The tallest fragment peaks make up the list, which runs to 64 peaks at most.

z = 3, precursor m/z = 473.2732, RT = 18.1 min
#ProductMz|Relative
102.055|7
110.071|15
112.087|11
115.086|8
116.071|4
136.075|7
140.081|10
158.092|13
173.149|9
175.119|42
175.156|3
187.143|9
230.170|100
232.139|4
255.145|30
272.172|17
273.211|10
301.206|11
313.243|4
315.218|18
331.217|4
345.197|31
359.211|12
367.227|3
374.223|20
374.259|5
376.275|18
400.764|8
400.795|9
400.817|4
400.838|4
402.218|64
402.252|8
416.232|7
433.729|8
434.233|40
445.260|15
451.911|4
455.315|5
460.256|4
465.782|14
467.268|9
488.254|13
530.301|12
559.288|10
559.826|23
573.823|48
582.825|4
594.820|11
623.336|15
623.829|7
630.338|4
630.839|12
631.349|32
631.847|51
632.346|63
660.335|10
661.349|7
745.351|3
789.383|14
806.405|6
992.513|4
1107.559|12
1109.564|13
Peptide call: (tmt)-EEATEK(tmt)PR
Posterior probability: 0.99
Mods: a TMT 6/10/11-plex tag on the N-terminus and a TMT 6/10/11-plex tag on K6 | Chemical formula: C55[13C]8H106N14[15N]2O20 | Error: -0.0 ppm | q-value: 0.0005 | Neutral mass: 1416.798 Da
Assigned peaks:
E immonium	102.055
R-NH3 immonium	112.087
y1-NH3	158.092
y1	175.119
intact tag	230.170
y2-NH3	255.145
y2	272.172
y3(2+)	315.218
a1	331.217
b1	359.211
a2	460.256
y6(2+)	465.782
p-H2O(3+)	467.268
b2	488.254
y7(2+)	530.301
b3	559.288
b6(2+)	573.823
a4	632.346
b4	660.335
b5	789.383

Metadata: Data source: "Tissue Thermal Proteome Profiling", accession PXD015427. Sampled organism(s): Rattus norvegicus. Digestion enzyme: trypsin. Instrument: Q Exactive (fragmentation by HCD).